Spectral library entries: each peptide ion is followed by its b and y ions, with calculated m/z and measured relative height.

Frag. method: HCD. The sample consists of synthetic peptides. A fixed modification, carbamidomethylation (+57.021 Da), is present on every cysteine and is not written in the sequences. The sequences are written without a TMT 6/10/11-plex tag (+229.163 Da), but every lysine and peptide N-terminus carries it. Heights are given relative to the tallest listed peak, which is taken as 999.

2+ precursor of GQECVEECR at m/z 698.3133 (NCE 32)
175.119 <270> [y1] | 287.192 <110> [b1] | 335.150 <999> [y2] | 415.250 <160> [b2] | 464.192 <320> [y3] | 544.293 <210> [b3] |
704.323 <250> [b4] | 803.392 <310> [b5] | 852.334 <150> [y6] | 932.435 <579> [b6] | 981.376 <170> [y7] | 1061.477 <869> [b7] |
1109.435 <70> [y8] | 1221.508 <210> [b8]

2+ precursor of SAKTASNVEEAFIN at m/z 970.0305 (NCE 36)
133.061 <30> [y1] | 246.145 <50> [y2] | 317.202 <20> [b1] | 388.239 <10> [b2] | 559.832 <270> [b7²⁺] | 609.366 <220> [b8²⁺] |
673.888 <480> [b9²⁺] | 738.409 <999> [b10²⁺] | 745.497 <30> [b3] | 773.927 <769> [b11²⁺] | 846.545 <20> [b4] | 847.462 <90> [b12²⁺] |
904.004 <10> [b13²⁺] | 917.582 <20> [b5] | 1004.614 <10> [b6] | 1118.657 <40> [b7] | 1217.725 <20> [b8] | 1346.768 <10> [b9] |
1475.811 <20> [b10]

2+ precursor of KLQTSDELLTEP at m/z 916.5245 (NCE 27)
116.071 <30> [y1] | 245.113 <10> [y2] | 346.161 <20> [y3] | 566.342 <120> [b6²⁺] | 587.428 <20> [b1] | 630.864 <120> [b7²⁺] |
687.406 <380> [b8²⁺] | 743.948 <579> [b9²⁺] | 794.472 <460> [b10²⁺] | 858.993 <999> [b11²⁺] | 1131.677 <20> [b6] | 1260.720 <20> [b7] |
1373.804 <40> [b8] | 1486.888 <30> [b9] | 1587.936 <20> [b10]

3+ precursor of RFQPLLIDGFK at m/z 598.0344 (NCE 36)
193.639 <30> [b1²⁺] | 262.176 <20> [y2²⁺] | 267.173 <30> [b2²⁺] | 331.203 <190> [b3²⁺] | 376.276 <350> [y1] | 379.729 <330> [b4²⁺] |
386.271 <40> [b1] | 436.271 <999> [b5²⁺] | 492.813 <929> [b6²⁺] | 523.344 <150> [y2] | 533.340 <50> [b2] | 549.355 <220> [b7²⁺] |
580.366 <929> [y3] | 606.869 <619> [b8²⁺] | 635.379 <90> [b9²⁺] | 661.398 <100> [b3] | 695.393 <999> [y4] | 708.914 <20> [b10²⁺] |
758.451 <20> [b4] | 808.477 <509> [y5] | 871.535 <220> [b5] | 921.561 <230> [y6] | 984.619 <310> [b6] | 1034.645 <20> [y7] |
1097.703 <30> [b7] | 1131.698 <40> [y8] | 1212.730 <70> [b8] | 1269.752 <30> [b9] | 1416.820 <10> [b10]

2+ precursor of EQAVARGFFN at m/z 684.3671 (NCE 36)
133.061 <68> [y1] | 280.129 <125> [y2] | 359.213 <511> [b1] | 442.761 <431> [b6²⁺] | 471.272 <136> [b7²⁺] | 487.271 <386> [b2] |
544.806 <216> [b8²⁺] | 558.308 <670> [b3] | 618.340 <261> [b9²⁺] | 657.377 <999> [b4] | 711.357 <193> [y6] | 728.414 <534> [b5] |
810.426 <170> [y7] | 881.463 <352> [y8] | 1009.521 <693> [y9]

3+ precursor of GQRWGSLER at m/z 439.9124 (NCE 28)
175.119 <749> [y1] | 286.179 <500> [b3²⁺] | 507.788 <250> [b7²⁺] | 561.299 <250> [y5] | 572.309 <999> [b8²⁺]

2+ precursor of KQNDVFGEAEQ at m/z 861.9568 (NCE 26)
147.076 <130> [y1] | 276.119 <50> [y2] | 347.156 <40> [y3] | 476.199 <10> [y4] | 522.316 <150> [b5²⁺] | 533.220 <40> [y5] |
587.428 <40> [b1] | 595.850 <240> [b6²⁺] | 624.361 <110> [b7²⁺] | 680.289 <50> [y6] | 688.882 <609> [b8²⁺] | 715.487 <10> [b2] |
724.401 <519> [b9²⁺] | 779.357 <30> [y7] | 788.922 <999> [b10²⁺] | 829.530 <10> [b3] | 944.557 <80> [b4] | 1043.625 <60> [b5] |
1190.693 <40> [b6] | 1247.715 <10> [b7] | 1376.757 <40> [b8] | 1447.795 <30> [b9] | 1576.837 <20> [b10]

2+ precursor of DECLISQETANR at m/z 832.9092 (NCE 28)
175.119 <411> [y1] | 289.162 <118> [y2] | 345.197 <588> [b1] | 360.199 <118> [y3] | 461.247 <588> [y4] | 474.240 <529> [b2] |
590.289 <118> [y5] | 634.270 <235> [b3] | 718.348 <118> [y6] | 747.354 <470> [b4] | 805.380 <646> [y7] | 860.439 <999> [b5] |
918.464 <353> [y8] | 947.471 <235> [b6] | 1031.548 <118> [y9] | 1075.529 <118> [b7] | 1191.579 <353> [y10] | 1204.572 <529> [b8] |
1305.619 <118> [b9] | 1320.621 <353> [y11] | 1490.699 <176> [b11]

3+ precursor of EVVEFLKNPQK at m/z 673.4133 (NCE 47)
301.197 <20> [y3²⁺] | 359.213 <999> [b1] | 376.276 <509> [y1] | 458.281 <639> [b2] | 504.334 <140> [y2] | 536.848 <30> [y5²⁺] |
557.350 <430> [b3] | 601.387 <659> [y3] | 652.405 <50> [b7²⁺] | 666.924 <20> [y7²⁺] | 686.392 <669> [b4] | 709.426 <20> [b8²⁺] |
715.430 <180> [y4] | 833.461 <310> [b5] | 946.545 <110> [b6] | 1072.688 <20> [y5]

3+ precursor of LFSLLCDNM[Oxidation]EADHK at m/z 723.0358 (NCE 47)
257.171 <330> [y2²⁺] | 314.684 <80> [y3²⁺] | 343.254 <619> [b1] | 350.203 <50> [y4²⁺] | 376.276 <999> [y1] | 414.724 <10> [y5²⁺] |
490.323 <450> [b2] | 513.335 <749> [y2] | 577.355 <899> [b3] | 628.362 <100> [y3] | 690.439 <599> [b4] | 699.399 <90> [y4] |
803.523 <210> [b5] | 828.441 <30> [y5] | 963.553 <20> [b6] | 1078.580 <60> [b7] | 1192.623 <10> [b8]

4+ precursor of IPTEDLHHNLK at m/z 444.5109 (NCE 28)
245.184 <20> [y2²⁺] | 293.178 <20> [y5³⁺] | 330.873 <90> [y6³⁺] | 343.254 <999> [b1] | 369.215 <60> [y7³⁺] | 370.734 <200> [y4²⁺] |
376.276 <440> [y1] | 412.230 <30> [y8³⁺] | 429.561 <70> [b9³⁺] | 439.264 <340> [y5²⁺] | 467.256 <10> [b10³⁺] | 478.263 <40> [y10³⁺] |
489.360 <140> [y2] | 495.806 <170> [y6²⁺] | 518.287 <40> [b7²⁺] | 541.355 <230> [b3] | 553.319 <549> [y7²⁺] | 586.817 <70> [b8²⁺] |
603.403 <190> [y3] | 617.841 <420> [y8²⁺] | 643.838 <100> [b9²⁺] | 668.365 <110> [y9²⁺] | 670.397 <50> [b4] | 740.462 <120> [y4] |
785.424 <100> [b5] | 898.508 <20> [b6] | 1035.567 <10> [b7]

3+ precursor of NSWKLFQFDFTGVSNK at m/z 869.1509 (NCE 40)
344.213 <220> [b1] | 376.276 <999> [y1] | 431.245 <240> [b2] | 487.795 <430> [b4²⁺] | 490.319 <300> [y2] | 544.337 <330> [b5²⁺] |
577.351 <639> [y3] | 617.324 <110> [b3] | 617.871 <310> [b6²⁺] | 676.419 <120> [y4] | 681.900 <350> [b7²⁺] | 733.441 <420> [y5] |
755.435 <100> [b8²⁺] | 812.948 <689> [b9²⁺] | 834.488 <250> [y6] | 886.482 <80> [b10²⁺] | 965.517 <100> [b12²⁺] | 974.582 <140> [b4] |
981.557 <310> [y7] | 1087.666 <120> [b5] | 1096.584 <120> [y8] | 1234.735 <100> [b6] | 1243.652 <110> [y9] | 1362.793 <80> [b7] |
1371.711 <50> [y10]